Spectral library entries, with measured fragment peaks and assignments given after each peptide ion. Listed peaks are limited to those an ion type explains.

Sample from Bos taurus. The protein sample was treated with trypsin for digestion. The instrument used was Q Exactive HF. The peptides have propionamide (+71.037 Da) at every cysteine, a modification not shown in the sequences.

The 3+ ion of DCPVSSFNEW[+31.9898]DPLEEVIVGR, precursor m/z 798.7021
169.13 / 28 (int PV-CO);
175.12 / 21 (y1);
183.15 / 29 (int PL-CO);
185.17 / 9 (int VI-CO);
197.13 / 11 (int PV);
211.14 / 21 (int PL);
213.16 / 6 (int VI);
215.11 / 9 (y2-NH3);
232.14 / 76 (y2);
259.09 / 8 (int EE);
262.09 / 55 (a2);
262.12 / 7 (int FN);
266.15 / 7 (int PVS-H2O);
270.18 / 16 (int IVG);
284.16 / 18 (int PVS);
290.08 / 72 (b2);
331.21 / 62 (y3);
340.19 / 16 (int PLE);
387.13 / 14 (b3);
391.16 / 6 (int FNE);
444.29 / 70 (y4);
458.21 / 8 (a4);
469.23 / 13 (int PLEE);
486.20 / 32 (b4);
506.30 / 24 (y9++);
543.36 / 43 (y5);
568.30 / 6 (int PLEEV);
573.24 / 7 (b5);
577.19 / 14 (int NEW[+31.9898]D);
632.30 / 7 (int PVSSFN);
672.40 / 70 (y6);
783.44 / 12 (y7-H2O);
789.33 / 8 (b7-H2O);
801.45 / 96 (y7);
914.53 / 22 (y8);
993.57 / 7 (y9-H2O);
1011.58 / 100 (y9);
1050.43 / 6 (b9);
1126.61 / 23 (y10);
1344.68 / 11 (y11);
1473.72 / 6 (y12)
ID confidence: 90%

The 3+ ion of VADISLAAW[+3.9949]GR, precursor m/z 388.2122
86.10 / 100 (immonium L/I);
115.09 / 11 (int AA-CO);
143.08 / 8 (int AA);
143.12 / 16 (a2);
171.11 / 10 (b2);
173.13 / 6 (int IS-CO);
175.12 / 15 (y1);
201.12 / 29 (int IS);
229.12 / 7 (int DI);
232.14 / 22 (y2);
286.14 / 16 (b3);
405.19 / 9 (y3-NH3);
422.21 / 32 (y3);
468.25 / 20 (b5-H2O);
486.26 / 11 (b5);
493.25 / 58 (y4);
564.29 / 45 (y5);
677.37 / 8 (y6);
764.40 / 14 (y7)
ID confidence: 90%

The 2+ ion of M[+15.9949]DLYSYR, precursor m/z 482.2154
86.10 / 100 (immonium L/I);
136.08 / 40 (immonium Y);
175.12 / 19 (y1);
263.07 / 16 (b2);
312.15 / 6 (b3-CH4SO);
338.18 / 5 (y2);
376.15 / 6 (b3);
425.21 / 15 (y3);
450.22 / 6 (parent-CH4SO++);
588.27 / 27 (y4);
701.36 / 11 (y5);
816.38 / 8 (y6)
ID confidence: 99%

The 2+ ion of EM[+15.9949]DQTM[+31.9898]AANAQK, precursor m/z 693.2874
102.05 / 16 (a1);
129.10 / 24 (y1-H2O);
130.09 / 25 (y1-NH3);
147.11 / 32 (y1);
257.16 / 22 (y2-H2O);
258.15 / 24 (y2-NH3);
259.07 / 96 (b2-H2O);
275.17 / 25 (y2);
277.08 / 23 (b2);
346.21 / 63 (y3);
374.10 / 41 (b3-H2O);
391.12 / 26 (int M[+15.9949]DQ);
460.25 / 49 (y4);
502.16 / 24 (b4-H2O);
531.29 / 56 (y5);
602.32 / 68 (y6);
765.35 / 57 (y7);
866.40 / 100 (y8);
1109.48 / 38 (y10)
ID confidence: 90%

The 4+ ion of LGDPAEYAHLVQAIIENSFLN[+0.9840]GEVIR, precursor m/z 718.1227
202.08 / 4 (int NS);
227.17 / 6 (int II);
243.13 / 10 (int IE);
286.14 / 16 (b3);
288.20 / 4 (y2);
357.18 / 5 (int IEN);
387.27 / 7 (y3);
444.21 / 4 (int IENS);
573.34 / 29 (y5);
647.82 / 12 (b12++);
671.34 / 4 (y6-NH3);
674.84 / 4 (b13-NH3++);
683.34 / 38 (b13++);
687.37 / 3 (y12-H2O++);
688.36 / 100 (y6);
739.88 / 16 (b14++);
783.43 / 5 (y7-H2O);
784.41 / 4 (y7-NH3);
796.42 / 3 (b15++);
796.93 / 5 (b15++ 13C);
801.44 / 66 (y7);
948.52 / 15 (y8);
949.51 / 7 (y17-H2O++);
952.50 / 4 (b18-H2O++);
1035.53 / 8 (y9);
1067.53 / 4 (b10);
1132.56 / 3 (y10-NH3);
1149.57 / 6 (y10);
1166.58 / 7 (b11);
1294.63 / 4 (b12);
1365.68 / 13 (b13);
1478.75 / 9 (b14)
ID confidence: 98%